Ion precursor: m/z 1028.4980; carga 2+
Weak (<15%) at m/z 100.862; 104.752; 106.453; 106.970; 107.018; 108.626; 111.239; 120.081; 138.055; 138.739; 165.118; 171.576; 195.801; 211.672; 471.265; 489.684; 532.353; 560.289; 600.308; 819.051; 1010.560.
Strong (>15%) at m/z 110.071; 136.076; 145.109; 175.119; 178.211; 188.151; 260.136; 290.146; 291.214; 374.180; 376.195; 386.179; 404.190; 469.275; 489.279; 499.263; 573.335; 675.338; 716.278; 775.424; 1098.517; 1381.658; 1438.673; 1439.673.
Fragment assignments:
y1: 175.119
y5: 573.335
y7: 775.424
y9: 1098.517
y11: 1381.658
y12: 1438.673
b1: 260.136
b3: 404.190
b6: 675.338
y4-NH3: 469.275
b3-H2O: 386.179
b4-H2O: 499.263
b5-H2O: 600.308
a3: 376.195
imm Y: 136.076
tag ion: 145.109
y12 M+1: 1439.673
Leading candidate: (+144.10)-DGSITGPWC(+57.02)YTTSPTLR (prob. 0.99)
Intensity explained: 55% | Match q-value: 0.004 | From protein: Prothrombin (F2, P00735) | Residues: 162-178 | Measured neutral mass: 2054.981 Da | Cleavage: one end was not made by the enzyme | Order not shown by the fragments: G2-S3, I4-T5, P7-W8, C9-Y10, S13-L16

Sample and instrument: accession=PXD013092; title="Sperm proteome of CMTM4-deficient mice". The origin of the sample is Mus musculus. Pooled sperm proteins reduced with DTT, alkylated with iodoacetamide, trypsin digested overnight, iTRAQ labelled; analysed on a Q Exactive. The sample: material: sperm; itraq mix: Cmtm4 knockout and wild type. The protease here was trypsin. For these measurements the instrument was Q Exactive.